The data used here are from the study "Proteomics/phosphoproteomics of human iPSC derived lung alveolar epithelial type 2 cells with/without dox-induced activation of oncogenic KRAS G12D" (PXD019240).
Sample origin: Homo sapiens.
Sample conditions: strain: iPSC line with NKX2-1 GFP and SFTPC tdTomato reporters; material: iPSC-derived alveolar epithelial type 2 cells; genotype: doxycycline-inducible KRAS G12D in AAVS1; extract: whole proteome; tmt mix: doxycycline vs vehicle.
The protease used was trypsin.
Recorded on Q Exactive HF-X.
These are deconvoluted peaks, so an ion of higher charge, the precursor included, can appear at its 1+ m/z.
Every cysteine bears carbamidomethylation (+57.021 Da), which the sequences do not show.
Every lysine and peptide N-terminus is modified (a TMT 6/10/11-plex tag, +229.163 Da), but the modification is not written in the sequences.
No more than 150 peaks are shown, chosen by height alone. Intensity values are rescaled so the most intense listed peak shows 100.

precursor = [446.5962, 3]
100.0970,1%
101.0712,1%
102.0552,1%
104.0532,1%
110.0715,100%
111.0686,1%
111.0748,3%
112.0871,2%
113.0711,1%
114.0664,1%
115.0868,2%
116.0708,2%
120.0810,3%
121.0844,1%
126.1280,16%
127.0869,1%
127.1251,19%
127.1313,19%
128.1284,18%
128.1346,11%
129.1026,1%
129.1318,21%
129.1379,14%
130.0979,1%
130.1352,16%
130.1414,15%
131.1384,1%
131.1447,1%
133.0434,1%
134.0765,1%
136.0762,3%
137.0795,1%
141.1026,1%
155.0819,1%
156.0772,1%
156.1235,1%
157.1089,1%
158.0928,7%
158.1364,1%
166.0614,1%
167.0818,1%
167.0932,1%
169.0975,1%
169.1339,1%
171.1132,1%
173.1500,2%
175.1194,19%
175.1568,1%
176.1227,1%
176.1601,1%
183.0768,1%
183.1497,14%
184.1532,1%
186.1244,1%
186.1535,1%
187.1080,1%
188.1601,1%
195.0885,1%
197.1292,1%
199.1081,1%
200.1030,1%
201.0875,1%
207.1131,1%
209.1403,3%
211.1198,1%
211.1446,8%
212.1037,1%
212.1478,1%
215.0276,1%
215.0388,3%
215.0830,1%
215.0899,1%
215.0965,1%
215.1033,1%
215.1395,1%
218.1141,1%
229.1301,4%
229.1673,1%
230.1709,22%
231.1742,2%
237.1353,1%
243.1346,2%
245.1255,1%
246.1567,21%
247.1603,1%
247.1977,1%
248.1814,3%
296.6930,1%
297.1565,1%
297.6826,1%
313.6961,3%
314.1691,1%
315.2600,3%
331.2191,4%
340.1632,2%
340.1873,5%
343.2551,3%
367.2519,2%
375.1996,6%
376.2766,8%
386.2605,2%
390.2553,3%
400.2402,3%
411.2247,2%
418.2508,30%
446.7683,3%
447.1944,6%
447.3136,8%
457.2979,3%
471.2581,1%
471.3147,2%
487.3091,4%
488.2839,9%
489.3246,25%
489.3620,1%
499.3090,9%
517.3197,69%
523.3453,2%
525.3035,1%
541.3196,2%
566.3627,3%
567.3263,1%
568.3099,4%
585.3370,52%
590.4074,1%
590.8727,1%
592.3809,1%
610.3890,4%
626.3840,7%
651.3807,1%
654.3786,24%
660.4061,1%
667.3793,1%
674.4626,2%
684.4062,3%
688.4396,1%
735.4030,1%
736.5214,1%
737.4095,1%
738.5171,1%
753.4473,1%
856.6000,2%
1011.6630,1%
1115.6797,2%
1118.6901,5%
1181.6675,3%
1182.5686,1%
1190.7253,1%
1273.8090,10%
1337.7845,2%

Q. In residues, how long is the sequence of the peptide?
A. 10 amino acid residues.

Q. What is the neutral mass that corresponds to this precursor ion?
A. 1336.767 Da, the result of (m/z minus 1.00728) times 3.

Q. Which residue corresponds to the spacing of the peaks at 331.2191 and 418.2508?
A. The two peaks differ by 87.0317; this matches serine (S), residue mass 87.0320.

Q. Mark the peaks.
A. 175.1194 [y1 +R], 246.1567 [y2 +A], 375.1996 [y3 +E], 488.2839 [y4 +L], 585.3370 [y5 +P], 684.4062 [y6 +V], 331.2191 [b1 +T], 418.2508 [b2 +S], 517.3197 [b3 +V], 654.3786 [b4 +H], 753.4473 [b5 +V], 157.1089 [y1-18], 158.0928 [y1-17], 229.1301 [y2-17], 471.2581 [y4-17], 567.3263 [y5-18], 568.3099 [y5-17], 667.3793 [y6-17], 400.2402 [b2-18], 499.3090 [b3-18], 390.2553 [a2], 489.3246 [a3], 626.3840 [a4], 1337.7845 [p], 169.0975 [int SV-18], 169.1339 [int VP-28], 183.0768 [int EA-18], 183.1497 [int PL-28], 187.1080 [int SV], 197.1292 [int VP], 201.0875 [int EA], 209.1403 [int VH-28], 211.1446 [int PL], 215.1395 [int LE-28], 237.1353 [int VH], 243.1346 [int LE], 314.1691 [int LEA], 340.1873 [int PLE], 411.2247 [int PLEA], 102.0552 [immonium E], 110.0715 [immonium H], 112.0871 [immonium R-17], 230.1709 [cleaved tag], 126.1280 [tag reporter], 127.1251 [tag reporter], 127.1313 [tag reporter], 128.1284 [tag reporter], 128.1346 [tag reporter], 129.1318 [tag reporter], 129.1379 [tag reporter], 130.1352 [tag reporter], 130.1414 [tag reporter], 131.1384 [tag reporter], 131.1447 [tag reporter], 111.0748 [immonium H iso1], 176.1227 [y1 iso1], 184.1532 [int PL-28 iso1], 212.1478 [int PL iso1], 231.1742 [cleaved tag iso1], 247.1603 [y2 iso1]

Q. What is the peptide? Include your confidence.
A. TSVHVPLEAR
Reliability: very strong
Lower-ranked matches: nothing close

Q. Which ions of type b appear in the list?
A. b1, b2, b3, b4 and b5.

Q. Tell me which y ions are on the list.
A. y1, y2, y3, y4, y5 and y6.

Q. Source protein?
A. Fibroblast growth factor receptor substrate 2 (FRS2, Q8WU20), residues 210 to 219.

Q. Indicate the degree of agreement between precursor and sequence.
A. The m/z should be 446.5961 in theory, so the error is +0.1 ppm.